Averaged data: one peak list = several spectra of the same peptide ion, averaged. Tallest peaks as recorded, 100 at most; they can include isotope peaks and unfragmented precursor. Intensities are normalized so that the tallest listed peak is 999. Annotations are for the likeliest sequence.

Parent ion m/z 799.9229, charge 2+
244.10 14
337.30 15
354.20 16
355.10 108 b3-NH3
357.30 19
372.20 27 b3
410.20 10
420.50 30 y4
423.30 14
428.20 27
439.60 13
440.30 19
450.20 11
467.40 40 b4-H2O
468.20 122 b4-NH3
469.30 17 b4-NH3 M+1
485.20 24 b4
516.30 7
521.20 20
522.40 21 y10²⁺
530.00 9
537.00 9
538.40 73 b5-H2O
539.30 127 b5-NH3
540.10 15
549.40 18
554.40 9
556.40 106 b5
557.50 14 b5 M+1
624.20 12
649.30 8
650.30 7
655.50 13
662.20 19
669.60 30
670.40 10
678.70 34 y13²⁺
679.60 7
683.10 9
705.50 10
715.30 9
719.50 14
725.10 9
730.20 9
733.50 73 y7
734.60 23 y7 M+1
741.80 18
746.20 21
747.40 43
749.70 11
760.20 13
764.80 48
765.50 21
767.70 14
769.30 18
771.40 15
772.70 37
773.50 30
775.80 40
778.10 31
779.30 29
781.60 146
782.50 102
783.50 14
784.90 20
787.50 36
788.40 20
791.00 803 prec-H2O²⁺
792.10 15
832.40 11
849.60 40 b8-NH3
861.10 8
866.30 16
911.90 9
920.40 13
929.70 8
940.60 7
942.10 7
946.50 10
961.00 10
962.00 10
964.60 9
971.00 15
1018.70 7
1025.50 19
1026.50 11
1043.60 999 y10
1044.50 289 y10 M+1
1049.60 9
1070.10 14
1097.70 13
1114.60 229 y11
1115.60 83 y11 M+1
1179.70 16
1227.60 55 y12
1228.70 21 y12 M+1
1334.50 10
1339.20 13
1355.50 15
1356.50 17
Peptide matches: {"QDQLAPNVALETATK": "99%"}
Monoisotopic mass: 1597.8312 Da; Protein's organism: Schizosaccharomyces pombe

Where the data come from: Organism: Schizosaccharomyces pombe. Fragmentation was carried out by CID. Fragment masses are of low resolution, good to about 0.5 m/z.